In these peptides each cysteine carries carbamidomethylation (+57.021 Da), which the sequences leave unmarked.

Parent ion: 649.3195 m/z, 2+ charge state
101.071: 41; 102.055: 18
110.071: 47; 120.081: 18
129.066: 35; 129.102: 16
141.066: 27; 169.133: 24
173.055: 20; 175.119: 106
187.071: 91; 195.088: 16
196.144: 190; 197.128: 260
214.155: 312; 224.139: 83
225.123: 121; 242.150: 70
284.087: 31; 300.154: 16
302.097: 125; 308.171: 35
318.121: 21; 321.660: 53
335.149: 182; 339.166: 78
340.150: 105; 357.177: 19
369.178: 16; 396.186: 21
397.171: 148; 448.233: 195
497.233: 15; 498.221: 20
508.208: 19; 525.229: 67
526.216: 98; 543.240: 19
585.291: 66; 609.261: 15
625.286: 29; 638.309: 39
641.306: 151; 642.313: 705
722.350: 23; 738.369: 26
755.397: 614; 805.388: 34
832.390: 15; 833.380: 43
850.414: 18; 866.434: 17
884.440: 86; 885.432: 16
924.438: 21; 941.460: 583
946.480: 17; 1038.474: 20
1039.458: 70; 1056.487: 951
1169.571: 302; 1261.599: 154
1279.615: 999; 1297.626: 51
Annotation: y1 +R (175.119) | y2 +C (335.149) | y3 +L (448.233) | y4 +H (585.291) | y5 +G (642.313) | y5++ (321.660) | y6 +L (755.397) | y7 +E (884.440) | y8 +G (941.460) | y9 +D (1056.487) | y10 +L (1169.571) | b2 +QL (242.150) | b3 +D (357.177) | b5 +GE (543.240) | y2-NH3 (318.121) | y5-NH3 (625.286) | y6-NH3 (738.369) | y7-H2O (866.434) | y8-NH3 (924.438) | y9-H2O (1038.474) | y9-NH3 (1039.458) | b2-H2O (224.139) | b2-NH3 (225.123) | b3-H2O (339.166) | b3-NH3 (340.150) | b4-H2O (396.186) | b4-NH3 (397.171) | b5-H2O (525.229) | b5-NH3 (526.216) | b6-H2O (638.309) | b8-H2O (832.390) | b8-NH3 (833.380) | a1 (101.071) | a2 (214.155) | prec (1297.626) | int DG (173.055) | int GE (187.071) | int GH (195.088) | int DGE-H2O (284.087) | int GEL (300.154) | int DGE (302.097) | int LGH (308.171) | immonium E (102.055) | immonium H (110.071)
Ranking:
* QLDGELGHLCR (prob. 99%)
Mods: only the fixed ones
Formula: C53H88N18O18S
Error: -0.0 ppm
Intensity explained: 74%
Bond coverage: 10 of 10
Neutral mass: 1296.624 Da
Order not fixed by the main ion series: none

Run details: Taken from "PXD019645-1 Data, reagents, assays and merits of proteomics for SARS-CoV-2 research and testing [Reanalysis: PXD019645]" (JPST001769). The protease used was trypsin. The data come from Orbitrap Fusion Lumos.